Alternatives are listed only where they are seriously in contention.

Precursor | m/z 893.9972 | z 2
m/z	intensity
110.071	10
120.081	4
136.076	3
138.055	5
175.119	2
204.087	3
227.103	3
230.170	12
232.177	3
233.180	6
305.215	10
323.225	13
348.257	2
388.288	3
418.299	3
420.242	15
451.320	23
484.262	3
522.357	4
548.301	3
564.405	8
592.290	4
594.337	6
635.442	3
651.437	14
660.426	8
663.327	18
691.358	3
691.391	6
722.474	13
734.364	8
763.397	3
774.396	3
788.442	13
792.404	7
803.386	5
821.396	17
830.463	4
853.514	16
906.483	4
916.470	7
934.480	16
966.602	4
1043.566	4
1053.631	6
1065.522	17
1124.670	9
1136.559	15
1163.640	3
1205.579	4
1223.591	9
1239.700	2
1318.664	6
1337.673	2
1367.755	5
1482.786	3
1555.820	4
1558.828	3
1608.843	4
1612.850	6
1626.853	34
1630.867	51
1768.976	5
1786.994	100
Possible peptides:
* [TMTpro]-DQN[Deamidated]ASIMASLK[TMTpro]: confident
PTMs: a TMTpro tag on the N-terminus, deamidation on N3 and a TMTpro tag on K11
Chemical formula: C64[13C]14H133N15[15N]4O25S
Cleavages seen: 10 of 10
Taxon: Rattus norvegicus
Order not fixed by the main ion series: none
Peaks accounted for:
m/z 451.32: y1
m/z 564.41: y2
m/z 651.44: y3
m/z 722.47: y4
m/z 853.51: y5
m/z 966.60: y6
m/z 1053.63: y7
m/z 1124.67: y8
m/z 1239.70: y9
m/z 1367.76: y10
m/z 420.24: b1
m/z 548.30: b2
m/z 663.33: b3
m/z 734.36: b4
m/z 821.40: b5
m/z 934.48: b6
m/z 1065.52: b7
m/z 1136.56: b8
m/z 1223.59: b9
m/z 803.39: b5-H2O
m/z 916.47: b6-H2O
m/z 1205.58: b9-H2O
m/z 1318.66: b10-H2O
m/z 906.48: a6
m/z 1786.99: parent
m/z 305.22: cleaved tag

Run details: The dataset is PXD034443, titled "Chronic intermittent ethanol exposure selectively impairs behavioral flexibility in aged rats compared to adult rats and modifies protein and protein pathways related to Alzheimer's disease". This one is from Rattus norvegicus. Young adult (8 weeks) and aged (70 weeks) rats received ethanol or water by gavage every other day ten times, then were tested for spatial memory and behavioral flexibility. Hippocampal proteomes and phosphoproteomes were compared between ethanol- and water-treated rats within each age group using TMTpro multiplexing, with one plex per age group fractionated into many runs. Conditions of this sample: material: hippocampus; time: young adult (8 weeks old at start); tmt mix: ethanol gavage and water gavage rats; fraction: 1. The proteins had been digested by trypsin. Instrument | Q Exactive HF.